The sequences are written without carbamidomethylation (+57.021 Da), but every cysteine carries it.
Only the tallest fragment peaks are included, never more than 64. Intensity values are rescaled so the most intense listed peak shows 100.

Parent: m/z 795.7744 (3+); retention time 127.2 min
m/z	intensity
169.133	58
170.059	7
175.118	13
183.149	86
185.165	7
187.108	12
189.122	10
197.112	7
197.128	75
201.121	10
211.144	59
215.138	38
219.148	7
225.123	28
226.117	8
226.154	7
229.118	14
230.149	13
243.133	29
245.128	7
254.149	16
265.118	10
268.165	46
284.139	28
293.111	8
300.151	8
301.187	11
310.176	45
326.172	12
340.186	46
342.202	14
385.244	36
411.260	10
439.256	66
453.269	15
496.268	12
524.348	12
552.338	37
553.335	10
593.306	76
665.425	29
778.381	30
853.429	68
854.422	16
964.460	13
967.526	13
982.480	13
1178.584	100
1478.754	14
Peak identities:
1178.584  y9
183.149  a2
593.306  y4
197.128  internal PV
853.429  y6
439.256  internal PLEV
211.144  b2
169.133  internal PV-CO
340.186  internal PLE
310.176  y2
215.138  internal LE-CO
552.338  b5
665.425  b6
243.133  internal LE
284.139  internal PW
225.123  internal LE-H2O
453.269  b4
229.118  internal EV
342.202  internal LEV
1478.754  y12
964.460  y7-H2O
230.149  internal TK
982.480  y7
326.172  internal PVE
301.187  internal ATK
201.121  internal EV-CO
226.154  internal KP
Possible identities:
* IPLEVLLEATKPVEPYPWYK 99%
Formula: C117H177N23O30; Precursor error: -0.8 ppm; Matched intensity: 77%; Bonds covered: 10 of 19; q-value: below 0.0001; Protein: Beta-amylase (LOC100807365, K7LVY9); Species: Glycine max; Precursor neutral mass: 2384.301 Da; Stretches of unproven order: I1-P2, L3-E4, L7-E8, A9-K11, P12-V13, P15-Y16, P17-W18, Y19-K20

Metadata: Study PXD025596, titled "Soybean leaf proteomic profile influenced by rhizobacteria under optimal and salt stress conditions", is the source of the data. Material from Glycine max was analysed. Experimental condition: material: leaf; setting: growth chamber, vermiculite; time: 28 days after planting. Digestion was done with trypsin. Mass spectrometer used: Q Exactive HF.